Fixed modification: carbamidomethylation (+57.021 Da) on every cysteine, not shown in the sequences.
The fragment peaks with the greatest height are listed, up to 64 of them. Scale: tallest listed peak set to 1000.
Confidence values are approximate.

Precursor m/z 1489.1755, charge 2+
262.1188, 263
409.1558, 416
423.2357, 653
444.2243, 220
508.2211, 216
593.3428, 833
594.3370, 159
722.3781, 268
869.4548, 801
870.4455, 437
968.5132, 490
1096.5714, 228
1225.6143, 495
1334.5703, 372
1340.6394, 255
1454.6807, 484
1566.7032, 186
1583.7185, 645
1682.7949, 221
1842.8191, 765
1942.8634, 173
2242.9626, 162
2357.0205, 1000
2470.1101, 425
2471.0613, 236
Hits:
1. GFGM(+15.99)VINN(-17.03)GFVCVENDEQVFEGIFTR [weak, 50%]
2. GFGM(+15.99)VIN(-17.03)NGFVCVENDEQVFEGIFTR [very weak, 20%]
Too few site-determining ions to place the modification firmly.
Observed mass: 2976.336 Da
Peak labels (top candidate):
ion	m/z
b3	262.1188
b4	409.1558
y3	423.2357
b5-CH4SO	444.2243
b5	508.2211
y5	593.3428
y6	722.3781
y7	869.4548
y8	968.5132
y9	1096.5714
y10	1225.6143
y11	1340.6394
y12	1454.6807
y13-NH3	1566.7032
y13	1583.7185
y14	1682.7949
y15	1842.8191
y19	2242.9626
y20	2357.0205
y21	2470.1101

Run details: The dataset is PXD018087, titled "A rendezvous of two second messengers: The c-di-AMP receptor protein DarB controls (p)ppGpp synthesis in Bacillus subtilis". The specimen is from Bacillus subtilis subsp. subtilis str. 168. The sample: strain: 168; material: affinity pull-down eluate; extract: SDS-PAGE gel band, in-gel trypsin digest. The protease used was trypsin. Fragmentation was done with HCD.